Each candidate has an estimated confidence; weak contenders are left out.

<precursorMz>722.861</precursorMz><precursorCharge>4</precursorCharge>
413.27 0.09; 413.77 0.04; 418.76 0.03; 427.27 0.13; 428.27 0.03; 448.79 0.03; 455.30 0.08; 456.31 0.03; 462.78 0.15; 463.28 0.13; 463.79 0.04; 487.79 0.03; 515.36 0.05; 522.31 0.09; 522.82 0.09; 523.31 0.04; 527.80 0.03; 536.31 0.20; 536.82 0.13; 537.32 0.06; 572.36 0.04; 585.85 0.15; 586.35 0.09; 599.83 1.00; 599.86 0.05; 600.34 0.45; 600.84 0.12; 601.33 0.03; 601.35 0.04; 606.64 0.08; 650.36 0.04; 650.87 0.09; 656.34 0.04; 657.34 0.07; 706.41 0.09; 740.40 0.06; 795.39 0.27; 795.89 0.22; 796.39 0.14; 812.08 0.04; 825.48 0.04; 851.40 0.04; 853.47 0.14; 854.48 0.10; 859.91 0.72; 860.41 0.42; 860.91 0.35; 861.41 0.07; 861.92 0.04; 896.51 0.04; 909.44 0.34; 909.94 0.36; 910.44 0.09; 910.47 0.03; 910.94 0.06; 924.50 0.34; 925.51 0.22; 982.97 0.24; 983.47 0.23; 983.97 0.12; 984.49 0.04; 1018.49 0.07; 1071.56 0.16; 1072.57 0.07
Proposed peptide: IARNPPGFAFVEFEDPRDAEDAVRGL
Conf.: very likely, 90%
Share of listed intensity explained: 48%; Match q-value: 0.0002; From protein: Serine/arginine-rich splicing factor 7 (SRSF7, Q16629); Protein positions: 42-67; Observed mass: 2887.415 Da
Fragment matches: y5 at 515.36, y11²⁺ at 599.83, y14²⁺ at 795.39, y15²⁺ at 859.91, y16²⁺ at 909.44, y17²⁺ at 982.97, y18²⁺ at 1018.49, b4 at 455.30, b7 at 706.41, b8 at 853.47, b9 at 924.50, b9²⁺ at 462.78, b10 at 1071.56, b10²⁺ at 536.31, b11²⁺ at 585.85, b4+i at 456.31, b9+i at 925.51, b10+i at 1072.57

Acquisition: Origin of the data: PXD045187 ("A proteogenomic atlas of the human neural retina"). The material is from Homo sapiens. Experimental condition: material: neural retina; clinical group: healthy (no visual impairment). Digestion of the proteins employed chymotrypsin. MS/MS acquired on timsTOF Pro 2. Fragment m/z values are accurate only to about 0.5.